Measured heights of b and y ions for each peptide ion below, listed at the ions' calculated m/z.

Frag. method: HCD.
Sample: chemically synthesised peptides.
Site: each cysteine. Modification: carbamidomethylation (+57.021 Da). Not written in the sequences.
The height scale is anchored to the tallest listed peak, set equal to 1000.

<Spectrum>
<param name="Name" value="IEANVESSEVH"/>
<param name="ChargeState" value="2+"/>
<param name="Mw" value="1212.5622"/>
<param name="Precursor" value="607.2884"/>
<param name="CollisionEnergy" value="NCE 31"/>
<mzs>156.077 243.134 255.145 314.171 384.188 428.214 471.220 527.282 558.252 687.294 786.363 900.406 971.443 1100.485</mzs>
<intensities>310 1000 180 190 50 140 110 70 370 700 290 290 750 160</intensities>
<annotation>"y1" "b2" "y2" "b3" "y3" "b4" "y4" "b5" "y5" "y6" "y7" "y8" "y9" "y10"</annotation>
</Spectrum>

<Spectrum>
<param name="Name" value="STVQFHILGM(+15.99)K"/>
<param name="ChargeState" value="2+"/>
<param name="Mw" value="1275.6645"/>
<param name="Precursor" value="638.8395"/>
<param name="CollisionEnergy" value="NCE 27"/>
<mzs>147.113 189.087 288.155 294.148 351.170 357.702 416.214 431.236 463.758 464.254 495.266 544.800 563.282 565.787 577.338 595.324 700.341 714.397 813.425 861.465 926.509 983.531 989.524 1088.592 1130.566</mzs>
<intensities>250 410 130 100 560 20 240 40 40 410 350 1000 70 20 300 220 280 660 350 800 430 90 580 200 140</intensities>
<annotation>"y1" "b2" "b3" "y2" "y3" "y6^2+" "b4" "y7^2+" "b8^2+" "y4" "y8^2+" "y9^2+" "b5" "b10^2+" "y5" "y10^2+" "b6" "y6" "b7" "y7" "b8" "b9" "y8" "y9" "b10"</annotation>
</Spectrum>

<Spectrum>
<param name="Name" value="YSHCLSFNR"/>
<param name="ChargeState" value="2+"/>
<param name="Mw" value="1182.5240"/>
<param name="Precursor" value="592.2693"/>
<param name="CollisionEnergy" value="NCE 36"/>
<mzs>175.119 251.103 289.162 388.162 436.230 467.222 510.738 523.262 548.192 636.346 796.377 933.436 1020.468</mzs>
<intensities>150 20 40 80 50 300 70 280 30 430 1000 130 40</intensities>
<annotation>"y1" "b2" "y2" "b3" "y3" "y7^2+" "y8^2+" "y4" "b4" "y5" "y6" "y7" "y8"</annotation>
</Spectrum>

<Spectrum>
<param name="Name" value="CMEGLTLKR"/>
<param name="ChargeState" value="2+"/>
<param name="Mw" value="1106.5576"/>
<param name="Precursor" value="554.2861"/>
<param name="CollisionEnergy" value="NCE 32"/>
<mzs>175.119 292.078 303.214 344.229 408.751 416.298 421.121 474.271 478.142 517.346 630.430 687.451 816.494 933.453 947.534</mzs>
<intensities>380 340 80 30 30 60 190 90 40 320 100 670 1000 40 120</intensities>
<annotation>"y1" "b2" "y2" "y6^2+" "y7^2+" "y3" "b3" "y8^2+" "b4" "y4" "y5" "y6" "y7" "b8" "y8"</annotation>
</Spectrum>

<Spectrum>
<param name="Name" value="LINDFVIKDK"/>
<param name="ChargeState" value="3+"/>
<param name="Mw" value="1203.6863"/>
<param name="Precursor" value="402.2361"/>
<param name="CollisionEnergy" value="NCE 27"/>
<mzs>147.113 227.175 252.163 262.140 301.697 341.218 375.231 390.235 432.745 456.245 489.766 503.319 546.308 602.387 749.456 864.483 978.525</mzs>
<intensities>130 240 30 300 30 20 170 350 170 60 1000 580 460 380 320 190 120</intensities>
<annotation>"y1" "b2" "y4^2+" "y2" "y5^2+" "b3" "y6^2+" "y3" "y7^2+" "b4" "y8^2+" "y4" "y9^2+" "y5" "y6" "y7" "y8"</annotation>
</Spectrum>

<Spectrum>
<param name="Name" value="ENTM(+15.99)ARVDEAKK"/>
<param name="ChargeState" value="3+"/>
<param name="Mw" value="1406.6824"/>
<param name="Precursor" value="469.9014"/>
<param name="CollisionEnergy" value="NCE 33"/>
<mzs>147.113 173.626 244.093 275.208 346.245 423.246 458.764 475.287 532.282 582.806 590.314 639.827 689.383</mzs>
<intensities>610 20 60 170 200 220 1000 180 460 620 220 180 100</intensities>
<annotation>"y1" "y3^2+" "b2" "y2" "y3" "y7^2+" "y8^2+" "y4" "y9^2+" "y10^2+" "y5" "y11^2+" "y6"</annotation>
</Spectrum>

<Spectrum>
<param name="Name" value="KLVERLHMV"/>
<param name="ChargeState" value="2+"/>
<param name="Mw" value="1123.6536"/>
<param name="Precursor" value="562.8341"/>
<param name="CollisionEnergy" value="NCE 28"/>
<mzs>118.086 242.186 249.127 341.255 386.186 438.774 442.245 470.297 498.787 504.295 626.398 655.371 739.482 784.413 876.541 883.482 996.566</mzs>
<intensities>30 130 210 70 100 560 70 50 130 740 50 110 70 300 270 1000 660</intensities>
<annotation>"y1" "b2" "y2" "b3" "y3" "b7^2+" "y7^2+" "b4" "y8^2+" "b8^2+" "b5" "y5" "b6" "y6" "b7" "y7" "y8"</annotation>
</Spectrum>

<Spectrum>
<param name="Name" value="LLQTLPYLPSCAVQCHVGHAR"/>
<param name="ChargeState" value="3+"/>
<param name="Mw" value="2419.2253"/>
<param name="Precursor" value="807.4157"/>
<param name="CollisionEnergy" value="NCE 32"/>
<mzs>175.119 227.175 246.156 355.234 383.215 440.236 456.282 539.305 569.366 647.798 676.364 691.314 739.841 796.383 836.394 877.914 926.441 964.453 982.983 1033.507 1063.521 1134.558 1294.589 1381.621 1478.674</mzs>
<intensities>90 100 40 90 20 150 110 60 20 20 90 50 1000 330 80 50 900 130 80 60 80 50 20 50 470</intensities>
<annotation>"y1" "b2" "y2" "b3" "y3" "y4" "b4" "y5" "b5" "y11^2+" "y6" "y12^2+" "y13^2+" "y14^2+" "y7" "y15^2+" "y16^2+" "y8" "y17^2+" "y18^2+" "y9" "y10" "y11" "y12" "y13"</annotation>
</Spectrum>

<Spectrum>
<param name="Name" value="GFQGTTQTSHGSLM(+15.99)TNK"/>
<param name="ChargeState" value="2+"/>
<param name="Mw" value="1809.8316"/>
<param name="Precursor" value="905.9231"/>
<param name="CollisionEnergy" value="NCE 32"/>
<mzs>147.113 205.097 261.156 333.156 362.203 491.225 509.239 622.323 660.814 709.355 739.849 766.376 803.878 903.435 990.467 1045.470 1091.515 1102.491 1189.523 1219.574 1302.607 1320.621 1421.669 1449.643 1478.690</mzs>
<intensities>255 636 563 309 618 327 327 255 273 218 709 1000 491 782 636 327 563 200 255 400 364 582 273 327 746</intensities>
<annotation>"y1" "b2" "y2" "b3" "y3" "b5" "y4" "y5" "y12^2+" "y6" "y14^2+" "y7" "y15^2+" "y8" "y9" "b10" "y10" "b11" "b12" "y11" "b13" "y12" "y13" "b14" "y14"</annotation>
</Spectrum>

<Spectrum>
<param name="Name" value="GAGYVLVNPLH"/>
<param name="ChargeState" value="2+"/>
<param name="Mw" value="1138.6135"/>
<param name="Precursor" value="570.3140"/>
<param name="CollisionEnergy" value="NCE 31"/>
<mzs>129.066 156.077 186.087 269.161 346.708 349.151 366.214 448.219 480.257 561.303 579.325 660.372 692.409 791.477 954.541 1011.562</mzs>
<intensities>100 430 200 60 20 330 860 180 400 160 520 20 1000 700 40 70</intensities>
<annotation>"b2" "y1" "b3" "y2" "y6^2+" "b4" "y3" "b5" "y4" "b6" "y5" "b7" "y6" "y7" "y8" "y9"</annotation>
</Spectrum>